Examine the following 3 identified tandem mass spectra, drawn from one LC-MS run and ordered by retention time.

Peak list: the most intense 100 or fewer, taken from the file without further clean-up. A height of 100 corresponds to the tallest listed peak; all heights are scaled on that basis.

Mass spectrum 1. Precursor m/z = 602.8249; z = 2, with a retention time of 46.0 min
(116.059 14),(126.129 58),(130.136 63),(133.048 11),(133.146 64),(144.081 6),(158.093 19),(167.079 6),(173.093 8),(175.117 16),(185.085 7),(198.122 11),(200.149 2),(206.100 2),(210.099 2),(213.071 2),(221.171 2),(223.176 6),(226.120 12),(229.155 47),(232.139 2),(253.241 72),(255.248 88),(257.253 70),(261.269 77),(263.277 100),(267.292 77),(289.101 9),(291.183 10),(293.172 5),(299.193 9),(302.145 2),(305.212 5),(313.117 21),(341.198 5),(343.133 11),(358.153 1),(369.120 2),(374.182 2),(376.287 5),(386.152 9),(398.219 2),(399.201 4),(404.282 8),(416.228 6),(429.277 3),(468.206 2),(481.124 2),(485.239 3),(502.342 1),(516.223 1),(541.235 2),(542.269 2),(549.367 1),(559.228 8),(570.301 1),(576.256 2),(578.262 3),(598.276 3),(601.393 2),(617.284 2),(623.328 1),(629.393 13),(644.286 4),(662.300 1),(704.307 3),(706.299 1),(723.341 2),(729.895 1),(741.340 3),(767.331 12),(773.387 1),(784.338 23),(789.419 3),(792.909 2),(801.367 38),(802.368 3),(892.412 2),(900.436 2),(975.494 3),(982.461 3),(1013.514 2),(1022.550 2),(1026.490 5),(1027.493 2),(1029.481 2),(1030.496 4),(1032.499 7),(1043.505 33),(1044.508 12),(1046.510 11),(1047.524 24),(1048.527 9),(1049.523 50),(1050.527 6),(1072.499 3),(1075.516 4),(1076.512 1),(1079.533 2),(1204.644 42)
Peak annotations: reporter ion at 126.129, reporter ion at 130.136, reporter ion at 133.146, y1-17 at 158.093, y1 at 175.117, y2 at 232.139, y3-17 at 302.145, tag ion at 305.212, a1 at 376.287, y4-18 at 398.219, y4-17 at 399.201, b1 at 404.282, y4 at 416.228, y5-17 at 559.228, y5 at 576.256, b3 at 629.393, y6 at 704.307, y7-17 at 784.338, b4 at 789.419, y7 at 801.367, y7 M+1 at 802.368, b7-17 at 1013.514, parent at 1204.644
Interpretation: (+304.21)-VPQC(+57.02)PSGR (prob. 90%)
Monoisotopic mass: 1203.6355 Da
Explained intensity: 29%
Observed mass: 1203.635 Da

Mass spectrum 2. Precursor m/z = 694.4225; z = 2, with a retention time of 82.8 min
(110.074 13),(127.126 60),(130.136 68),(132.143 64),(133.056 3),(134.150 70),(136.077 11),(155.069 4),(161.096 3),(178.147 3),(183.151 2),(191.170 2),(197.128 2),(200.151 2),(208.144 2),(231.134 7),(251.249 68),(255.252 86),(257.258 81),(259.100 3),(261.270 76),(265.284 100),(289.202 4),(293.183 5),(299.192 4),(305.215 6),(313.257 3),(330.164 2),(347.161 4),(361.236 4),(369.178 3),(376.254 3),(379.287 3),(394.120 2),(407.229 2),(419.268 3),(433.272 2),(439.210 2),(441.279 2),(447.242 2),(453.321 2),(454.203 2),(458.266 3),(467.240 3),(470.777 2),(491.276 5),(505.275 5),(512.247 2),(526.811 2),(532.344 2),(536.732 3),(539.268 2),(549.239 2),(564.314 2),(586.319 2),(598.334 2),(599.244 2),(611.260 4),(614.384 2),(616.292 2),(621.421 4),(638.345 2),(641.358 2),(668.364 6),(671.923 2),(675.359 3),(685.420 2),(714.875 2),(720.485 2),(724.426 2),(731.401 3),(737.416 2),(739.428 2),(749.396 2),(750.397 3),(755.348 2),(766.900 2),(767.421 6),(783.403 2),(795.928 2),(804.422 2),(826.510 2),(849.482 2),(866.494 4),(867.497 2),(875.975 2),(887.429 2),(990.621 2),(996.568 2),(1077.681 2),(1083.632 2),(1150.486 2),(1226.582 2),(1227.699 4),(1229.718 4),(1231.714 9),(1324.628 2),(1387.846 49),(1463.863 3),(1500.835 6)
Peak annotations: reporter ion at 127.126, reporter ion at 130.136, reporter ion at 132.143, reporter ion at 134.150, Y immonium at 136.077, tag ion at 305.215, b1 at 376.254, y3 at 621.421, b3 at 668.364, parent-18^2+ at 685.420, y4 at 720.485, a4 at 739.428, b4 at 767.421, b5 at 866.494, b5 M+1 at 867.497, parent at 1387.846
Interpretation: (+304.21)-AEYVVAK(+304.21) (prob. 85%)
Monoisotopic mass: 1386.8368 Da
Explained intensity: 36%
Observed mass: 1386.830 Da

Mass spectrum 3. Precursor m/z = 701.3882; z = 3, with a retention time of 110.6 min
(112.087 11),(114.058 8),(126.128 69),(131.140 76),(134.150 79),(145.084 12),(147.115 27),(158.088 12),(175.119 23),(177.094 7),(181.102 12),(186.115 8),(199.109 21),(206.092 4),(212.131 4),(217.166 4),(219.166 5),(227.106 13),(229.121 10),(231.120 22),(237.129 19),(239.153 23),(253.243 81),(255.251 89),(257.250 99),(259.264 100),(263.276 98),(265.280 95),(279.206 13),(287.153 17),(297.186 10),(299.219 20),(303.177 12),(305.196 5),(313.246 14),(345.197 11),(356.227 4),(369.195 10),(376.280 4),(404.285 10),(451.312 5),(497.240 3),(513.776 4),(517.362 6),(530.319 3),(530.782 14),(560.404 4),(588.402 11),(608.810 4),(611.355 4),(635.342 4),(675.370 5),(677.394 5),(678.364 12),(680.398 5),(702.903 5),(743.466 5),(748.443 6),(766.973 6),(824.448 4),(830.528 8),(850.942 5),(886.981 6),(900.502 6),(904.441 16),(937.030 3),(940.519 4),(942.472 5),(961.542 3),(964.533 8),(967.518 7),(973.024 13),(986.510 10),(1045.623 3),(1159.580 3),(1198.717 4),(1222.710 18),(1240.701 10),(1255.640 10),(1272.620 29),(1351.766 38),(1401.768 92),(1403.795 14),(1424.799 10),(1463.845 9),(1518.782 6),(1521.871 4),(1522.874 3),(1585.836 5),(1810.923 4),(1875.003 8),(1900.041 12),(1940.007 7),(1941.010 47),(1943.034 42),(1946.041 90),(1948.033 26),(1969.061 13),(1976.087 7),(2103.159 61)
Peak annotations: R-17 immonium at 112.087, reporter ion at 126.128, reporter ion at 131.140, reporter ion at 134.150, y1 at 175.119, y2 at 303.177, b1 at 404.285, b2 at 517.362, y8^2+ at 530.782, a3 at 560.404, b3 at 588.402, y5 at 678.364, b5 at 830.528, b13^2+ at 900.502, y7 at 904.441, b14^2+ at 964.533, b8 at 1198.717, y10 at 1272.620, b10 at 1424.799
Interpretation: (+304.21)-VIALEPDRPEVFEQR (prob. 90%)
Monoisotopic mass: 2101.1492 Da
Explained intensity: 21%
Observed mass: 2101.143 Da

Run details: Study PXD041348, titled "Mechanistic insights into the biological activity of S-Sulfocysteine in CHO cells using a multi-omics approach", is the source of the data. Taxonomy: Cricetulus griseus. The sample: run type: fraction series; strain: CHO-K1 GS; material: cells; extract: tryptic peptides, high pH reversed-phase fraction; fraction: fraction 2. Digestion protease: trypsin. The measurements were made on timsTOF Pro.